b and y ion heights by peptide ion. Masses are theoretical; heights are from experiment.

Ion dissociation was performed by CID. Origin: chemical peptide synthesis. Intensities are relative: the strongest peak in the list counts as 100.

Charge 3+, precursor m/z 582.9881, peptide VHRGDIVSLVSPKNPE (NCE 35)
197.121 [1] = b3^2
225.632 [1] = b4^2
237.135 [1] = b2
245.113 [24] = y2
283.146 [1] = b5^2
292.656 [2] = y5^2
336.172 [3] = y6^2
359.156 [3] = y3
385.706 [2] = y7^2
389.222 [4] = b7^2
393.236 [1] = b3
432.738 [5] = b8^2
442.248 [1] = y8^2
487.251 [2] = y4
489.280 [40] = b9^2
535.298 [1] = y10^2
538.814 [85] = b10^2
565.284 [4] = b5
630.857 [1] = b12^2
671.336 [37] = y6
678.368 [2] = b6
694.904 [9] = b13^2
751.926 [100] = b14^2
755.915 [1] = y14^2
770.404 [14] = y7
777.437 [4] = b7
800.452 [1] = b15^2
824.444 [1] = y15^2
864.469 [2] = b8
883.488 [1] = y8
970.520 [1] = y9
977.553 [3] = b9
1069.589 [1] = y10
1076.621 [1] = b10
1163.653 [1] = b11

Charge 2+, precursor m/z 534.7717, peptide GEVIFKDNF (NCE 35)
166.086 [6] = y1
187.071 [16] = b2
262.129 [1] = y4^2
280.129 [2] = y2
286.140 [49] = b3
392.205 [1] = y6^2
395.156 [4] = y3
395.211 [4] = b7^2
399.224 [33] = b4
441.740 [29] = y7^2
506.261 [2] = y8^2
523.251 [19] = y4
546.292 [9] = b5
670.320 [100] = y5
674.387 [3] = b6
783.404 [68] = y6
789.414 [4] = b7
882.472 [24] = y7
903.457 [16] = b8

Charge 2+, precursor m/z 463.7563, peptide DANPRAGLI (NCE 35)
132.102 [1] = y1
187.071 [12] = b2
245.186 [2] = y2
265.176 [1] = y5^2
277.638 [1] = b5^2
301.114 [15] = b3
302.207 [3] = y3
313.156 [1] = b6^2
313.703 [3] = y6^2
341.667 [1] = b7^2
370.724 [60] = y7^2
373.245 [4] = y4
398.167 [17] = b4
398.209 [17] = b8^2
406.243 [2] = y8^2
529.346 [2] = y5
554.268 [5] = b5
625.305 [4] = b6
626.398 [100] = y6
682.327 [3] = b7
740.441 [30] = y7
795.411 [25] = b8
811.478 [1] = y8

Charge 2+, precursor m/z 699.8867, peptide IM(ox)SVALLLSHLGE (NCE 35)
205.082 [2] = y2
261.127 [20] = b2
318.166 [12] = y3
328.174 [1] = y6^2
348.159 [9] = b3
441.258 [1] = y8^2
447.227 [12] = b4
455.225 [36] = y4
518.264 [11] = b5
526.311 [2] = y10^2
541.307 [56] = b10^2
542.257 [84] = y5
569.827 [18] = y11^2
597.849 [24] = b11^2
626.360 [45] = b12^2
631.348 [23] = b6
643.345 [11] = y12^2
655.341 [95] = y6
744.432 [29] = b7
768.425 [69] = y7
857.516 [24] = b8
881.509 [52] = y8
944.549 [12] = b9
952.546 [99] = y9
1051.615 [17] = y10
1081.607 [22] = b10
1138.647 [100] = y11
1194.692 [10] = b11
1251.713 [11] = b12
1285.682 [2] = y12

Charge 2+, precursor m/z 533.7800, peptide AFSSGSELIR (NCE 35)
175.119 [6] = y1
219.113 [28] = b2
288.203 [8] = y2
306.145 [11] = b3
309.184 [1] = y5^2
337.695 [1] = y6^2
393.177 [4] = b4
401.287 [6] = y3
424.727 [12] = y8^2
450.198 [4] = b5
498.261 [3] = y9^2
530.330 [1] = y4
617.362 [11] = y5
666.273 [3] = b7
674.383 [24] = y6
761.415 [26] = y7
779.357 [6] = b8
848.447 [100] = y8
892.441 [13] = b9
995.516 [1] = y9

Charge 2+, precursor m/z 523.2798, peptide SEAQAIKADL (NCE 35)
217.082 [46] = b2
247.129 [14] = y2
280.176 [1] = y5^2
288.119 [25] = b3
318.166 [8] = y3
364.701 [2] = b7^2
379.724 [4] = y7^2
400.219 [3] = b8^2
415.243 [32] = y8^2
416.178 [24] = b4
446.261 [100] = y4
457.733 [87] = b9^2
487.215 [34] = b5
559.345 [54] = y5
600.299 [62] = b6
630.382 [61] = y6
728.394 [10] = b7
758.441 [29] = y7
799.431 [26] = b8
829.478 [53] = y8
914.458 [41] = b9
958.520 [1] = y9

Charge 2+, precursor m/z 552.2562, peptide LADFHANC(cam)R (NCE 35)
175.119 [7] = y1
185.128 [30] = b2
300.155 [15] = b3
328.164 [4] = b6^2
329.148 [11] = y5^2
335.150 [9] = y2
385.185 [7] = b7^2
402.682 [36] = y6^2
447.224 [7] = b4
449.193 [28] = y3
460.196 [42] = y7^2
465.200 [8] = b8^2
495.714 [33] = y8^2
520.230 [100] = y4
584.283 [19] = b5
655.320 [15] = b6
657.289 [51] = y5
769.363 [3] = b7
804.357 [12] = y6
919.384 [11] = y7
929.393 [8] = b8
990.421 [2] = y8

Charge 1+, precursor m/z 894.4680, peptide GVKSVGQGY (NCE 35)
285.192 [7] = b3
367.161 [6] = y3
372.224 [33] = b4
424.183 [14] = y4
471.293 [61] = b5
523.251 [22] = y5
528.314 [23] = b6
610.283 [56] = y6
656.373 [89] = b7
713.394 [39] = b8
738.378 [100] = y7
837.446 [3] = y8

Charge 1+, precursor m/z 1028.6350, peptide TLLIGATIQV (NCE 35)
328.223 [3] = b3
359.229 [1] = y3
441.307 [6] = b4
460.277 [4] = y4
498.329 [5] = b5
531.314 [5] = y5
569.366 [20] = b6
588.335 [21] = y6
670.413 [47] = b7
701.419 [24] = y7
783.497 [80] = b8
814.503 [25] = y8
911.556 [100] = b9

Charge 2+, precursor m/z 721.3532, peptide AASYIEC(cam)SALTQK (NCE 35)
230.114 [3] = b3
275.171 [6] = y2
324.190 [1] = y6^2
376.219 [57] = y3
393.177 [7] = b4
404.205 [1] = y7^2
468.726 [1] = y8^2
489.303 [33] = y4
506.261 [18] = b5
560.340 [15] = y5
635.304 [12] = b6
647.372 [24] = y6
685.835 [1] = y12^2
795.334 [8] = b7
807.403 [42] = y7
882.366 [6] = b8
936.445 [100] = y8
953.403 [18] = b9
1049.530 [49] = y9
1066.487 [40] = b10
1167.535 [8] = b11
1212.593 [8] = y10
1295.594 [6] = b12
1299.625 [3] = y11
1370.662 [1] = y12